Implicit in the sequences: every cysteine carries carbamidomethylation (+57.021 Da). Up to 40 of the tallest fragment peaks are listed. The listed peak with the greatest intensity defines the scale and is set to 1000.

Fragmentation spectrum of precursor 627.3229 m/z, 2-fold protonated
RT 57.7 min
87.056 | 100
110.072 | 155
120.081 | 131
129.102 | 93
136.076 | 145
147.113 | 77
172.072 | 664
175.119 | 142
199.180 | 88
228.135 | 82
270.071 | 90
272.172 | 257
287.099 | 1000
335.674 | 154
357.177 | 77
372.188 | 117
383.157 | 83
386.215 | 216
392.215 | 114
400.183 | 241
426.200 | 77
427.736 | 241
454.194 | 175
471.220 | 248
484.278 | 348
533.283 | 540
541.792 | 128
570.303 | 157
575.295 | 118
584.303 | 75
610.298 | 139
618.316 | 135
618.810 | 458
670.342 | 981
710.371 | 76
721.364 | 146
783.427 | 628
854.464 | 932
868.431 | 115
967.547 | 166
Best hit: NGDIALHFNPR
Confidence: secure, 99%
Modifications: none
Monoisotopic mass: 1252.6313 Da
Share of listed intensity explained: 91%
Bonds covered: 10 of 10
Stretches of unproven order: none
Marked peaks:
| m/z | ion |
|---|---|
| 87.06 | a1 |
| 110.07 | imm H |
| 120.08 | imm F |
| 172.07 | b2 |
| 175.12 | y1 |
| 270.07 | b3-NH3 |
| 272.17 | y2 |
| 287.10 | b3 |
| 335.67 | y5++ |
| 357.18 | int. GDIA |
| 372.19 | a4 |
| 383.16 | b4-NH3 |
| 386.22 | y3 |
| 392.22 | y6++ |
| 400.18 | b4 |
| 427.74 | y7++ |
| 454.19 | b5-NH3 |
| 471.22 | b5 |
| 484.28 | y8++ |
| 533.28 | y4 |
| 541.79 | y9++ |
| 570.30 | y10++ |
| 584.30 | b6 |
| 618.32 | p-H2O++ |
| 618.81 | p-NH3++ |
| 670.34 | y5 |
| 721.36 | b7 |
| 783.43 | y6 |
| 854.46 | y7 |
| 868.43 | b8 |
| 967.55 | y8 |

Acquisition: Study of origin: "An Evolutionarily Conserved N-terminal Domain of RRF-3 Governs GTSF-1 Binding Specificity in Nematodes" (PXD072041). Species listed for the study: Caenorhabditis briggsae and Pristionchus pacificus. Recorded for this sample: material: whole animals (gravid adults); genotype: wild type; treatment: IgG control (rabbit IgG); time: adult; extract: immunoprecipitation. Protein digestion was performed with trypsin. How were the spectra acquired? On Q Exactive Plus, using HCD.